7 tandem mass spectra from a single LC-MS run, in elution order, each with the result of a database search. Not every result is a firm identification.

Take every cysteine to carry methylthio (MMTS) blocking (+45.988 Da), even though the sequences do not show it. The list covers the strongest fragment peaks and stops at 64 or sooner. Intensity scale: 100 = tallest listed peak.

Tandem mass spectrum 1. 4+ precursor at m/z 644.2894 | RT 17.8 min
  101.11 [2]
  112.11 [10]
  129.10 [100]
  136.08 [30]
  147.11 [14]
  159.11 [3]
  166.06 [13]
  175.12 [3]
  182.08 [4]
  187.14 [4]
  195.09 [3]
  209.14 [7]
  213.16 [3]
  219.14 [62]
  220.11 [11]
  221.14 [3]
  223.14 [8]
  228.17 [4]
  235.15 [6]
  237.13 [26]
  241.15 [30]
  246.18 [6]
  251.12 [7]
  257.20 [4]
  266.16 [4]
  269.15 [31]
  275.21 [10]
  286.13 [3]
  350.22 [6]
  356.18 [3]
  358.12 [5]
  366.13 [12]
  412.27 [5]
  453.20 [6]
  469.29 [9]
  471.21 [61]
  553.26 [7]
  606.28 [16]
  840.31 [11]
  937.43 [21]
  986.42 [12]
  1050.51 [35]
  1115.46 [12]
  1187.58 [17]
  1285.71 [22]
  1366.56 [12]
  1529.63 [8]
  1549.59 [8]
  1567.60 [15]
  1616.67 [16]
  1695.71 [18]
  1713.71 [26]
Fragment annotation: 101.11 (Imm-K); 112.11 (a1); 129.10 (y1-H2O); 136.08 (Imm-Y); 147.11 (y1); 195.09 (int. GH); 228.17 (int. VK); 235.15 (y4++); 241.15 (a2); 257.20 (y2-H2O); 266.16 (int. HK); 269.15 (b2); 275.21 (y2); 356.18 (b3); 366.13 (int. SDY); 412.27 (y3); 453.20 (b4-H2O); 469.29 (y4); 471.21 (b4); 986.42 (y9); 1115.46 (y10); 1366.56 (y13); 1529.63 (y14); 1616.67 (y15); 1695.71 (y16-H2O); 1713.71 (y16)
Sequence: [+26.0157]-IESDYVKPSYGGHEDDGDDGHKK
Est. probability: 0.90
PTMs: an acetaldehyde adduct on the N-terminus
Monoisotopic mass: 2573.1306 Da
Precursor mass error: -0.8 ppm
Order not fixed by the main ion series: I1-E2, Y5-K7, G11-H13, D15-D19

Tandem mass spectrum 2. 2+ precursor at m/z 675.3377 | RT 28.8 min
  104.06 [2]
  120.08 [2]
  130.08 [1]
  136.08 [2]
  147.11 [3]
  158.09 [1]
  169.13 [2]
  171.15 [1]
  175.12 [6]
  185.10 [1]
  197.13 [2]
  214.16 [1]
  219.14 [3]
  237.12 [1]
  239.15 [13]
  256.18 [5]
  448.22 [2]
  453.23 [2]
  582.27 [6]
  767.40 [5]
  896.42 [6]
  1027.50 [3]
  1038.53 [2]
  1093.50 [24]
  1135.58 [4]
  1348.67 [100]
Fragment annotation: 120.08 (Imm-F); 158.09 (y1-NH3); 175.12 (y1); 239.15 (b2-NH3); 256.18 (b2); 453.23 (y3); 582.27 (y4); 767.40 (b7); 1027.50 (b9); 1093.50 (y9); 1348.67 (precursor)
Sequence: VRPVAEDEMFR with an M+1 precursor
Est. probability: 0.99
PTMs: none
Monoisotopic mass: 1347.6605 Da
Order not fixed by the main ion series: V1-R2, P3-D7

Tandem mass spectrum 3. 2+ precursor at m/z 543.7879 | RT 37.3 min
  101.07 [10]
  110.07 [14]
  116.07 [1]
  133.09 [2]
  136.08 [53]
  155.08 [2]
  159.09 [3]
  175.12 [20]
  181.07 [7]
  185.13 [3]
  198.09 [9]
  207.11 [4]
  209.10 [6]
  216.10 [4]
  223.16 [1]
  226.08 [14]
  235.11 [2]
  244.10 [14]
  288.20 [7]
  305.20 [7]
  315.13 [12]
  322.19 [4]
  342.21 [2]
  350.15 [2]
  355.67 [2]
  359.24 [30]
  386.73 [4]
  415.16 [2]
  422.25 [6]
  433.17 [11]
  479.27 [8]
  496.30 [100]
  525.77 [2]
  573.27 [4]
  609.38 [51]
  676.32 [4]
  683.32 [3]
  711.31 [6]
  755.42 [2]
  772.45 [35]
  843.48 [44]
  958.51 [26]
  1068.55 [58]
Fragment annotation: 101.07 (a1); 110.07 (Imm-H); 136.08 (Imm-Y); 175.12 (y1); 207.11 (int. AY-CO); 216.10 (a2); 226.08 (b2-H2O); 235.11 (int. AY); 244.10 (b2); 288.20 (y2); 305.20 (y5++); 315.13 (b3); 322.19 (int. IHA); 342.21 (y3-NH3); 355.67 (b6-H2O++); 359.24 (y3); 386.73 (y6++); 422.25 (y7++); 479.27 (y4-NH3); 496.30 (y4); 573.27 (b5-H2O); 609.38 (y5); 711.31 (b6-NH3); 755.42 (y6-NH3); 772.45 (y6); 843.48 (y7); 958.51 (y8)
Sequence: QDAYIHAIR
Est. probability: 0.99
PTMs: none
Monoisotopic mass: 1085.5618 Da
Precursor mass error: -0.5 ppm
Order not fixed by the main ion series: none

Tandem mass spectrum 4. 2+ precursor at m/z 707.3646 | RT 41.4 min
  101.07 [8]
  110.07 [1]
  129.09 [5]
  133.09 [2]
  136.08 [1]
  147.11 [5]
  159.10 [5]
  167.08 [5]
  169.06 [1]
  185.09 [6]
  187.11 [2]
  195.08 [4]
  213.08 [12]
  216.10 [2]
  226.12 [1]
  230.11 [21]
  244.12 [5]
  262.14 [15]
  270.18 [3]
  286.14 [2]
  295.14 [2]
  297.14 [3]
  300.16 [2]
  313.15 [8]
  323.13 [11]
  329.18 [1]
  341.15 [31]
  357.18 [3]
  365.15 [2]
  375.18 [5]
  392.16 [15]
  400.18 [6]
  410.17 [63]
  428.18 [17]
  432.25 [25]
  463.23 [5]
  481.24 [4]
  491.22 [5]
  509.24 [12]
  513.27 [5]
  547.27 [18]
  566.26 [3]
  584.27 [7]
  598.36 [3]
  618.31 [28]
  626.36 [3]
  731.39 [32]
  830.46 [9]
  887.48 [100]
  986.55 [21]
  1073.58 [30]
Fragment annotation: 101.07 (Imm-Q); 147.11 (y1); 185.09 (a2); 187.11 (int. SV); 195.08 (b2-H2O); 216.10 (int. QS); 262.14 (y2); 270.18 (int. GVI); 286.14 (int. DGI); 300.16 (int. IAD); 313.15 (a3); 323.13 (b3-H2O); 357.18 (int. IADG); 400.18 (a4); 410.17 (b4-H2O); 428.18 (b4); 432.25 (y4); 509.24 (b5-H2O); 547.27 (y5); 566.26 (b6-H2O); 584.27 (b6); 618.31 (y6); 731.39 (y7); 830.46 (y8); 887.48 (y9); 986.55 (y10); 1073.58 (y11)
Sequence: [+26.0157]-EGQSVGVIADGIDK
Est. probability: 0.85
PTMs: an acetaldehyde adduct on the N-terminus
Monoisotopic mass: 1412.7147 Da
Precursor mass error: -0.1 ppm
Order not fixed by the main ion series: E1-Q3, G11-I12

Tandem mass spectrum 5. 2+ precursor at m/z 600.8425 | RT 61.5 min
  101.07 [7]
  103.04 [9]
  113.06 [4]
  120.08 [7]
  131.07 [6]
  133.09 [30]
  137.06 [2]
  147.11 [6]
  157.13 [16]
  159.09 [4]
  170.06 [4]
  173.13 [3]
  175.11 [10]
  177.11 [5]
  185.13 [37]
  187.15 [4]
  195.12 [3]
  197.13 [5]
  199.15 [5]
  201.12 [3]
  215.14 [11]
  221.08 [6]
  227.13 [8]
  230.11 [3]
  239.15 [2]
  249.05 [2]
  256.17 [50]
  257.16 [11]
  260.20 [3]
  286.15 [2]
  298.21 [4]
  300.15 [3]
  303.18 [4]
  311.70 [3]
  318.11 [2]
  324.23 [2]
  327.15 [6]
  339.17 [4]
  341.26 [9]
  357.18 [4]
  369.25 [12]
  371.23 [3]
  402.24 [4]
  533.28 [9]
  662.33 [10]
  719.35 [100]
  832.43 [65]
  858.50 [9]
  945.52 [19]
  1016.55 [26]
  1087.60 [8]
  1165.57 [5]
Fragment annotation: 157.13 (a2); 185.13 (b2); 256.17 (b3); 286.15 (y3-NH3); 298.21 (int. ALI); 300.15 (int. IGE); 303.18 (y3); 318.11 (int. GEM); 341.26 (a4); 369.25 (b4); 402.24 (y4); 533.28 (y5); 662.33 (y6); 719.35 (y7); 832.43 (y8); 945.52 (y9); 1016.55 (y10); 1087.60 (y11)
Sequence: LAALIGEMVGAR
Est. probability: 0.99
PTMs: none
Monoisotopic mass: 1199.6696 Da
Precursor mass error: +0.7 ppm
Order not fixed by the main ion series: G10-R12

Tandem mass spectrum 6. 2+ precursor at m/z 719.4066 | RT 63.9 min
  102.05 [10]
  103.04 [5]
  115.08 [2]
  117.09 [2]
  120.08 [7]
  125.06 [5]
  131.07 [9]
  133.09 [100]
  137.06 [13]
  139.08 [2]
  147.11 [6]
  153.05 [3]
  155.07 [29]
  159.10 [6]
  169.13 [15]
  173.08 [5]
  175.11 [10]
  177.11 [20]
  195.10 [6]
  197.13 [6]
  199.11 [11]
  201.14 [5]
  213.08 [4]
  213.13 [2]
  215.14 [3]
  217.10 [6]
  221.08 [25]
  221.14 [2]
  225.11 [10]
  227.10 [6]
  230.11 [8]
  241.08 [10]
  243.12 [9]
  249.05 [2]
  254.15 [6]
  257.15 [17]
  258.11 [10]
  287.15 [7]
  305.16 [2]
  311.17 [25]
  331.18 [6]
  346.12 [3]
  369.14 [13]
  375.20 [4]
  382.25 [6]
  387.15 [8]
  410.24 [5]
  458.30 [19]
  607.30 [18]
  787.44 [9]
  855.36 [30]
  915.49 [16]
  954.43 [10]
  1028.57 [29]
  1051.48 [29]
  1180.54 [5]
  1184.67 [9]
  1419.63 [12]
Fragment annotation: 102.05 (Imm-E); 254.15 (b3); 311.17 (b4); 382.25 (a5); 410.24 (b5); 787.44 (y7); 915.49 (y8); 1028.57 (y9); 1184.67 (y11)
Sequence: [+26.0157]-GGIGVIQIDEAALR
Est. probability: 0.35

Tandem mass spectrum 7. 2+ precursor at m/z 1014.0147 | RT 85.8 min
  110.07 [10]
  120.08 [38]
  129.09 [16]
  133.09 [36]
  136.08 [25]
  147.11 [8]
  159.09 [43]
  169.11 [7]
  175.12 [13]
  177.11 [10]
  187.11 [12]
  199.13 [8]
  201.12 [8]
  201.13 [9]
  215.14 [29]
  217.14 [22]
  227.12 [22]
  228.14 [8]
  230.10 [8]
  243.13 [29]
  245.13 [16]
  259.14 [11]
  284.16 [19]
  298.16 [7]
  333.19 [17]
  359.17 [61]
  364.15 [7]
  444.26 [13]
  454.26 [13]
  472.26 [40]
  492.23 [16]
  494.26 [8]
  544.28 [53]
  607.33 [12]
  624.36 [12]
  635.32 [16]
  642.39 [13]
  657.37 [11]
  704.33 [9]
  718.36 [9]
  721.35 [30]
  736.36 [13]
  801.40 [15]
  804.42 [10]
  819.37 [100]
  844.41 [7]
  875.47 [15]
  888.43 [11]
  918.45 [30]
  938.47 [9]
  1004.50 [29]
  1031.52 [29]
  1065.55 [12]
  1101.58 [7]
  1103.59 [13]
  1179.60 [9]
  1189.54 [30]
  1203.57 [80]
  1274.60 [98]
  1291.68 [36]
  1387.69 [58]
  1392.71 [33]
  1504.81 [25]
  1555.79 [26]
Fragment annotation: 120.08 (Imm-F); 136.08 (Imm-Y); 217.14 (a2); 227.12 (b2-H2O); 228.14 (int. GGL); 245.13 (b2); 333.19 (y3); 359.17 (b4); 444.26 (a5); 472.26 (b5); 544.28 (y5); 635.32 (b6); 657.37 (y6); 718.36 (b7-H2O); 736.36 (b7); 804.42 (y7); 875.47 (y8); 1004.50 (y9); 1103.59 (y10); 1291.68 (y12); 1392.71 (y13); 1555.79 (y14)
Sequence: [+26.0157]-FAGGLYTTSVEAFIPNTGR
Est. probability: 0.90
PTMs: an acetaldehyde adduct on the N-terminus
Monoisotopic mass: 2026.0160 Da
Precursor mass error: -0.6 ppm
Order not fixed by the main ion series: F1-A2, T8-S9, P15-N16, T17-R19

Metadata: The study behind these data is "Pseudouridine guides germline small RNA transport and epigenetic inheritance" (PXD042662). Material from Arabidopsis thaliana was analysed. Sample details: extract: anti-GFP immunoprecipitation. Protease: trypsin. Tandem mass spectra were obtained on Orbitrap Exploris 480.